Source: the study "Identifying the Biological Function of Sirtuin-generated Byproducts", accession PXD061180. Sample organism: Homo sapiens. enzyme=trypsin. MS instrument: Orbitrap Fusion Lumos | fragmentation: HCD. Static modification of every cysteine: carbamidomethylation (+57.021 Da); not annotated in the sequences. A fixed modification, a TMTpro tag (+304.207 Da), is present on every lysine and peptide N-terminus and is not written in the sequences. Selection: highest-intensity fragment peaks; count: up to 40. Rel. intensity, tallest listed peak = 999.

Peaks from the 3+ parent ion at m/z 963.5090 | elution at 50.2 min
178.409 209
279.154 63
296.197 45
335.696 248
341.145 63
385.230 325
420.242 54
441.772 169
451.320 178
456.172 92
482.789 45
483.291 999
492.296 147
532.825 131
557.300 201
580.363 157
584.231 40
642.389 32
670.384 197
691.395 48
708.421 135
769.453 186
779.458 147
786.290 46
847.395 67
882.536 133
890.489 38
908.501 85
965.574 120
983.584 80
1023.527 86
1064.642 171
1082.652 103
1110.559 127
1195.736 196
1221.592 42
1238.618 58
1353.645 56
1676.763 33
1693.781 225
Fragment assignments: 279.15 [b2++]; 335.70 [b3++]; 341.15 [internal PDQ]; 385.23 [b4++]; 420.24 [b1]; 441.77 [b5++]; 451.32 [y1]; 456.17 [internal PDQD]; 483.29 [b6-H2O++]; 492.30 [b6++]; 532.83 [b7-H2O++]; 557.30 [b2]; 580.36 [y2]; 584.23 [internal PDQDQ]; 642.39 [a3]; 670.38 [b3]; 691.40 [y3-NH3]; 708.42 [y3]; 769.45 [b4]; 779.46 [y4]; 847.40 [y12++]; 882.54 [b5]; 890.49 [y5-H2O]; 908.50 [y5]; 965.57 [b6-H2O]; 983.58 [b6]; 1023.53 [y6]; 1064.64 [b7-H2O]; 1082.65 [b7]; 1110.56 [y7]; 1195.74 [b8]; 1221.59 [y8-NH3]; 1238.62 [y8]; 1353.65 [y9]; 1676.76 [y12-NH3]; 1693.78 [y12]
Leading candidate: DHIVLTVLPDQDQSDEAQEK
Conf.: confident
Not ruled out: none close
Molecular formula: C112[13C]14H204N28[15N]4O44
Calculated mass: 2887.5060 Da
Matched intensity: 94%
Taxon: Homo sapiens
Precursor neutral mass: 2887.505 Da